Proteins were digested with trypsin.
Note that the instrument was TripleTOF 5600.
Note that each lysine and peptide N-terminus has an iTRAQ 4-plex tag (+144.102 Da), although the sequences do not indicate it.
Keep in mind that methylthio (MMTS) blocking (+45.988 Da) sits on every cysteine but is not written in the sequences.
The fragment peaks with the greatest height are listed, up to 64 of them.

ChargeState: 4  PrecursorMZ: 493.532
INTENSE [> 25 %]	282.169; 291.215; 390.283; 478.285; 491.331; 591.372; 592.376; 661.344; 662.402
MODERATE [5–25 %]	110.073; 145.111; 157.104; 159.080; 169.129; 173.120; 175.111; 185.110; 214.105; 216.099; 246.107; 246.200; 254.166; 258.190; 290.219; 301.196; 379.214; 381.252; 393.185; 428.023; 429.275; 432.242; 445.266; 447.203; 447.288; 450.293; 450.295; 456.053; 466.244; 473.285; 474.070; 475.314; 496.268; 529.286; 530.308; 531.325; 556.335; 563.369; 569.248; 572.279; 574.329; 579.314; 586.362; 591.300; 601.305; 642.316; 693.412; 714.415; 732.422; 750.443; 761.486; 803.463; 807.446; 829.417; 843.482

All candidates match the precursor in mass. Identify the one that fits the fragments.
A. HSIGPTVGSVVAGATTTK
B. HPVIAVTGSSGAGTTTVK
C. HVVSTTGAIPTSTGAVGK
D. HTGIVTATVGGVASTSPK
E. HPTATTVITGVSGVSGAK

Answer: B
Ion types: b and y; matched: 2 for A, 11 for B, 2 for C, 3 for D and 4 for E.

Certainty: 99%
Fragment matches:
mz,ion
291.215,y1
662.402,b5
478.285,b3
282.169,b1
390.283,y2
491.331,y3
592.376,y4
591.372,b4
450.295,a3
145.111,intact tag
379.214,b2
761.486,b6
246.107,int TGS
750.443,y6
110.073,imm(H)
216.099,int SGA
803.463,y7-H2O